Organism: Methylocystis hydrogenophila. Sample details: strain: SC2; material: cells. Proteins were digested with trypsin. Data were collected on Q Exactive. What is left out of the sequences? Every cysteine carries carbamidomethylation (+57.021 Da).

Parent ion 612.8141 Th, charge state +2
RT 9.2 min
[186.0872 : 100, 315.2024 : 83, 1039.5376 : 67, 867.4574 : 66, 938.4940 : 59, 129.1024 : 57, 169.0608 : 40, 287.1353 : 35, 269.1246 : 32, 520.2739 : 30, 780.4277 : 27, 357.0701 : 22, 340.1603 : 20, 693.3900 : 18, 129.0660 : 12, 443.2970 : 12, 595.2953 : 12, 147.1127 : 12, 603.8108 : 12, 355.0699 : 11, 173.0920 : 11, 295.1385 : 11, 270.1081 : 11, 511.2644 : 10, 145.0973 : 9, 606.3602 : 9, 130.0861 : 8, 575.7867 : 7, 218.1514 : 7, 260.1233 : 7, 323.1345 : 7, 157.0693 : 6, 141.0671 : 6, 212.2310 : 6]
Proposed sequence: GQTASSSYKPAK
Assignment confidence: near certain, 99%
Modified residues: none
Chemical formula: C52H85N15O19
Monoisotopic mass: 1223.6146 Da
Intensity explained: 89%
Measured neutral mass: 1223.614 Da
Stretches of unproven order: G1-Q2
Marked peaks:
186.0872: b(2)
315.2024: y(3)
1039.5376: y(10)
867.4574: y(8)
938.4940: y(9)
129.1024: y(1)-H2O
169.0608: b(2)-NH3
287.1353: b(3)
269.1246: b(3)-H2O
520.2739: y(10)++
780.4277: y(7)
340.1603: b(4)-H2O
693.3900: y(6)
443.2970: y(4)
147.1127: y(1)
603.8108: prec-H2O++
173.0920: int(TA)
270.1081: b(3)-NH3
511.2644: y(10)-H2O++
145.0973: int(TA-CO)
606.3602: y(5)
130.0861: y(1)-NH3
575.7867: y(11)-NH3++
218.1514: y(2)
260.1233: int(TAS)